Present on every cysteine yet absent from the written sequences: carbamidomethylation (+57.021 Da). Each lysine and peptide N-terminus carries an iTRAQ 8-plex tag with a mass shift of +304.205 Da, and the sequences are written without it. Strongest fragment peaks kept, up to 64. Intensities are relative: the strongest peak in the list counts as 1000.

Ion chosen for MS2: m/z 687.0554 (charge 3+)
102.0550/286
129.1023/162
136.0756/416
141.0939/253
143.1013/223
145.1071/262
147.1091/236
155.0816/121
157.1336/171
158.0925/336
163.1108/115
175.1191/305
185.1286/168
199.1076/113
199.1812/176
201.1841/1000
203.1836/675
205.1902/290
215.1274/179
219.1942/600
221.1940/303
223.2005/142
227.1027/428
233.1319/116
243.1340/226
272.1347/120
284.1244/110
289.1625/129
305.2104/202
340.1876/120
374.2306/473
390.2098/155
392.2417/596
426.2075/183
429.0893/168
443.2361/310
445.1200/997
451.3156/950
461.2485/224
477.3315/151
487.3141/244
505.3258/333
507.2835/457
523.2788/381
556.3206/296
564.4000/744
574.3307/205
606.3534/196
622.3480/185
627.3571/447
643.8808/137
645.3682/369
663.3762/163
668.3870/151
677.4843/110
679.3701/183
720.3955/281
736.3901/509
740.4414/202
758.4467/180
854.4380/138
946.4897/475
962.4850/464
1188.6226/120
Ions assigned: 175.1191 -> y1 +R, 289.1625 -> y3 +GG, 390.2098 -> y4 +T, 461.2485 -> y5 +A, 574.3307 -> y6 +I, 645.3682 -> y7 +A, 758.4467 -> y8 +I, 507.2835 -> b1 +W(ox), 606.3534 -> b2 +V, 663.3762 -> b3 +G, 720.3955 -> b4 +G, 946.4897 -> b6 +PE, 1188.6226 -> b8 +IE, 158.0925 -> y1-NH3, 272.1347 -> y3-NH3, 443.2361 -> y5-H2O, 556.3206 -> y6-H2O, 627.3571 -> y7-H2O, 740.4414 -> y8-H2O, 284.1244 -> int GPE, 340.1876 -> int PEI, 102.0550 -> Imm-E, 305.2104 -> intact tag
First choice: W(ox)VGGPEIELIAIATGGR [high, 90%]
Formula: C86[13C]7H151N24[15N]O27 | Precursor mass error: +1.3 ppm | Bonds covered: 13 of 16 | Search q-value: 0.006 | Order taken from the database: P5-E6, I7-E8

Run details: The material is from Rattus rattus. Sample details: material: INS-1E insulinoma cells; strain: INS-1E. The proteins underwent trypsin digestion. The instrument was LTQ Orbitrap Velos, and the fragmentation method was HCD.